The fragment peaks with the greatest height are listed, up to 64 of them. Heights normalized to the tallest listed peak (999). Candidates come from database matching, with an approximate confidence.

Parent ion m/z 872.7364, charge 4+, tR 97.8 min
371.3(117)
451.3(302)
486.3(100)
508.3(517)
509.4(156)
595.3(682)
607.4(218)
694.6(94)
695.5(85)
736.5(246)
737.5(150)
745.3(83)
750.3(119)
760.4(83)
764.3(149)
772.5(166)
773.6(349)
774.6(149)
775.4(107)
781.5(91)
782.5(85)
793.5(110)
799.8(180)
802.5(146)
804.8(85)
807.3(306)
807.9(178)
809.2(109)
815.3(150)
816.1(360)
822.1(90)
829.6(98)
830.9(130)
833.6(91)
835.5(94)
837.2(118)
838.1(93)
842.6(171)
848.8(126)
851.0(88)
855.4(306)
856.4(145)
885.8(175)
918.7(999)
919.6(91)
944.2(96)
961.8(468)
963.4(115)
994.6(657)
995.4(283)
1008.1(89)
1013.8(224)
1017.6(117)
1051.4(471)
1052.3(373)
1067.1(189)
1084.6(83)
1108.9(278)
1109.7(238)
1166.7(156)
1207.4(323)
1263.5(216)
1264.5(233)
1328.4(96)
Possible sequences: {"(+304.21)-TGDGAQAEDLLLEVDLRDPVLQVEVGK(+304.21)": "strong, 90%"}
PTMs: a TMTpro tag on the N-terminus and a TMTpro tag on K27; Elemental formula: C140[13C]14H257N35[15N]4O51; Monoisotopic mass: 3486.9067 Da; Precursor error: +2.8 ppm; Bonds covered: 9 of 26; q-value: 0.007; Taxon: Homo sapiens; Neutral mass: 3486.916 Da
Peak annotations:
371.3(117) = none
451.3(302) = y1
486.3(100) = none
508.3(517) = y2
509.4(156) = y2+i
595.3(682) = none
607.4(218) = y3
694.6(94) = y10²⁺
695.5(85) = none
736.5(246) = y4
737.5(150) = y4+i
745.3(83) = none
750.3(119) = none
760.4(83) = none
764.3(149) = none
772.5(166) = y11²⁺
773.6(349) = none
774.6(149) = none
775.4(107) = none
781.5(91) = none
782.5(85) = none
793.5(110) = none
799.8(180) = none
802.5(146) = none
804.8(85) = none
807.3(306) = none
807.9(178) = none
809.2(109) = none
815.3(150) = none
816.1(360) = none
822.1(90) = none
829.6(98) = none
830.9(130) = none
833.6(91) = none
835.5(94) = y5
837.2(118) = none
838.1(93) = none
842.6(171) = none
848.8(126) = none
851.0(88) = none
855.4(306) = none
856.4(145) = none
885.8(175) = none
918.7(999) = none
919.6(91) = none
944.2(96) = none
961.8(468) = none
963.4(115) = y6
994.6(657) = none
995.4(283) = none
1008.1(89) = none
1013.8(224) = none
1017.6(117) = b8-NH3
1051.4(471) = b17²⁺
1052.3(373) = none
1067.1(189) = none
1084.6(83) = none
1108.9(278) = b18²⁺
1109.7(238) = none
1166.7(156) = none
1207.4(323) = none
1263.5(216) = b21²⁺
1264.5(233) = none
1328.4(96) = none

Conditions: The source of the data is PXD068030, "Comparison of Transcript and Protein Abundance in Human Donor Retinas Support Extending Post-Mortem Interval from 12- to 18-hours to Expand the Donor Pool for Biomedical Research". Species of origin: Homo sapiens. The study tested whether extending the post-mortem interval from 12 to 18 hours changes transcript and protein abundance in human donor retinas. Paired eyes from 7 donors were used: the right eye retina was preserved at 12 hours and the left eye at 18 hours. Proteins were measured by TMTpro 16-plex quantitative proteomics, with all samples in one multiplex split into high-pH fractions. Sample conditions: material: retina (macular punch inferior to fovea); mixed in multiplex: post-mortem interval 12 h and 18 h, 7 donors; fraction: high pH fraction 23% acetonitrile. Protease used: trypsin. These are CID spectra acquired on Orbitrap Eclipse. The fragment scans are low resolution (about ±0.5 m/z).